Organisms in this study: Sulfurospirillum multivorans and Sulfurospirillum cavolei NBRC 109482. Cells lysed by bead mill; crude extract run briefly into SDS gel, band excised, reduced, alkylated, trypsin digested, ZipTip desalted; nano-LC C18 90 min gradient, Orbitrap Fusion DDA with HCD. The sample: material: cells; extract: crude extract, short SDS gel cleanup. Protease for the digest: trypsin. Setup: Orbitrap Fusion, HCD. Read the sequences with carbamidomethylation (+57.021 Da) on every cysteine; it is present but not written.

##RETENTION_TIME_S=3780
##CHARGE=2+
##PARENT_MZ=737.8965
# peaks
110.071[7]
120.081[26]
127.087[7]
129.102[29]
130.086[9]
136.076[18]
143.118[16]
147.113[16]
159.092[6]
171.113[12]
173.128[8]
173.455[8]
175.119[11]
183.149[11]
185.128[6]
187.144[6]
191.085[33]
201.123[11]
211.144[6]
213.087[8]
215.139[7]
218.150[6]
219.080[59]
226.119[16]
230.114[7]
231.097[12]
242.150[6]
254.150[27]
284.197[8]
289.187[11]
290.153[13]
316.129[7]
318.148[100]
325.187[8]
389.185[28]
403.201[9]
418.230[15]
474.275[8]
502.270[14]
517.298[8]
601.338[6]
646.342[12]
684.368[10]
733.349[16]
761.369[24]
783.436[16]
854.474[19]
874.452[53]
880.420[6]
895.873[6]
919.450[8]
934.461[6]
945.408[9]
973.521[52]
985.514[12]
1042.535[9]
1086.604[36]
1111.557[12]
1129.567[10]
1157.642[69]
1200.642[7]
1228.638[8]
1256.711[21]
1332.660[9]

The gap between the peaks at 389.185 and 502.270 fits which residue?
Peak-to-peak difference 113.085; matches leucine or isoleucine (L/I), residue mass 113.084.

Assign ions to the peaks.
* 147.113 = y1
* 218.150 = y2
* 289.187 = y3
* 418.230 = y4
* 517.298 = y5
* 646.342 = y6
* 761.369 = y7
* 874.452 = y8
* 973.521 = y9
* 1086.604 = y10
* 1157.642 = y11
* 1256.711 = y12
* 219.080 = b2
* 318.148 = b3
* 389.185 = b4
* 502.270 = b5
* 601.338 = b6
* 129.102 = y1-H2O
* 130.086 = y1-NH3
* 201.123 = y2-NH3
* 254.150 = b3-CH4SO
* 325.187 = b4-CH4SO
* 191.085 = a2
* 290.153 = a3
* 474.275 = a5
* 143.118 = int AV-CO
* 171.113 = int AV
* 185.128 = int AL
* 242.150 = int AVA
* 284.197 = int VAL

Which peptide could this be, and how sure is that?
M[Oxidation]AVALVLDEVEAAK
Confidence in the match: 0.99